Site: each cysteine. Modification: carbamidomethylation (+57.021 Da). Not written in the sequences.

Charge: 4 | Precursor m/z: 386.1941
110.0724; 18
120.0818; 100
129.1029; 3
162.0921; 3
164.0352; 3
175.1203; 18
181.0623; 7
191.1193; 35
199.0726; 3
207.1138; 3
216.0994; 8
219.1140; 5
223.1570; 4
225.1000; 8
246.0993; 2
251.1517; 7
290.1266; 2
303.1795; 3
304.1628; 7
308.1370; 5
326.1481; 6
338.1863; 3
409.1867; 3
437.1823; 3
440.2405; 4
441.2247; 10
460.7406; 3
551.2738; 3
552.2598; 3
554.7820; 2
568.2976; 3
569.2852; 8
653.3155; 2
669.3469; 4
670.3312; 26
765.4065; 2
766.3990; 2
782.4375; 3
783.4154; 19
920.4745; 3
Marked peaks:
- 175.12: y1
- 304.16: y2
- 441.22: y3
- 569.29: y4
- 670.33: y5
- 783.42: y6
- 920.47: y7
- 460.74: y7++
- 554.78: y9++
- 219.11: b2
- 551.27: b10++
- 552.26: y4-NH3
- 765.41: y6-H2O
- 191.12: a2
- 216.10: int. SQ
- 223.16: int. HL-CO
- 251.15: int. HL
- 308.14: int. STH-H2O
- 326.15: int. STH
- 110.07: Imm-H
- 120.08: Imm-F
Shortlist:
1. AFSQSTHLTQHQ[+0.9840]R [0.65]
2. AFSQSTHLTQ[+0.9840]HQR [0.35]
The doubt is over which residue is modified.
From protein: Zinc finger and SCAN domain-containing protein 22 (ZSCAN22, P10073) | Location: 388-400 | Taxon: Homo sapiens

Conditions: Sample origin: Homo sapiens. The protease here was trypsin. Method used for fragmentation: HCD.